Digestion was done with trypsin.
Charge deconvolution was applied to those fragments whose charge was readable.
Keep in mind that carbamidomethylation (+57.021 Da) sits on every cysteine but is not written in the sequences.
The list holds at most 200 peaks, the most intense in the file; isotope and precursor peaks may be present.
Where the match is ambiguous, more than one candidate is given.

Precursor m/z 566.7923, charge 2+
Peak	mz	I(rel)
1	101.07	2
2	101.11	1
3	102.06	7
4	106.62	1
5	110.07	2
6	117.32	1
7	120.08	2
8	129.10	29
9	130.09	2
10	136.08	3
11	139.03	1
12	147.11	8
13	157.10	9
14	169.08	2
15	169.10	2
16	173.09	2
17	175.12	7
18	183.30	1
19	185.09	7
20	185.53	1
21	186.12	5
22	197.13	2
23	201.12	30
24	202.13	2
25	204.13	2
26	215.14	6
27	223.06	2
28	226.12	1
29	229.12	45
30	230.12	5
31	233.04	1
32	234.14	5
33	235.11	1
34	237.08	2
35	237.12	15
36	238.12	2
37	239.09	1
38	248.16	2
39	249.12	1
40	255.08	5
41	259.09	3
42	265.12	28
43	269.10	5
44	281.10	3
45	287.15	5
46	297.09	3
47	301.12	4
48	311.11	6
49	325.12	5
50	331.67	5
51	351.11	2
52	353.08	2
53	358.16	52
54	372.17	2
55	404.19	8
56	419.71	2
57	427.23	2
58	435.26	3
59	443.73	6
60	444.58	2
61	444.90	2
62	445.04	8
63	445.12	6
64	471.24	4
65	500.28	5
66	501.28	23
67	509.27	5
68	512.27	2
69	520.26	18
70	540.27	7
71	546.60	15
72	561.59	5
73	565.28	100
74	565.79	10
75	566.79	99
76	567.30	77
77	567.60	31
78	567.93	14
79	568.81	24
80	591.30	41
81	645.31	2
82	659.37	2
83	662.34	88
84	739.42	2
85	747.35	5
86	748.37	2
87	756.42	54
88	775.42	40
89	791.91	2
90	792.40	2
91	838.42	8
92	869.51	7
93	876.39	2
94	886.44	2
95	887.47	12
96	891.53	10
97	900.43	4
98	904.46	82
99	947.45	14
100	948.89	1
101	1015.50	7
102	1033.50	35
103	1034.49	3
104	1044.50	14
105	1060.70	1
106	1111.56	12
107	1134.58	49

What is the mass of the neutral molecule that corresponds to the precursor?
It is 1131.570 Da, since (m/z − 1.00728) × 2 gives that value.

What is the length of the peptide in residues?
Residues: 10.

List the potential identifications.
VEEIAAGKCR (prob. 99%)

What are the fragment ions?
566.79 p++
662.34 y6
904.46 y8
358.16 b3
229.12 b2
591.30 y5
775.42 y7
1033.50 y9
201.12 a2
520.26 y4
1015.50 y9-H2O
102.06 Imm-E
175.12 y1
443.73 y8-H2O++
230.12 b2 13C
186.12 GK internal
331.67 y6++
471.24 b4
259.09 EE internal
372.17 EEI internal
202.13 a2 13C
645.31 y6-NH3
101.11 Imm-K

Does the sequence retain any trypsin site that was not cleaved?
1 (after K8).

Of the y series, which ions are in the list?
y1, y4, y5, y6, y7, y8 and y9.

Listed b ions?
b2, b3 and b4.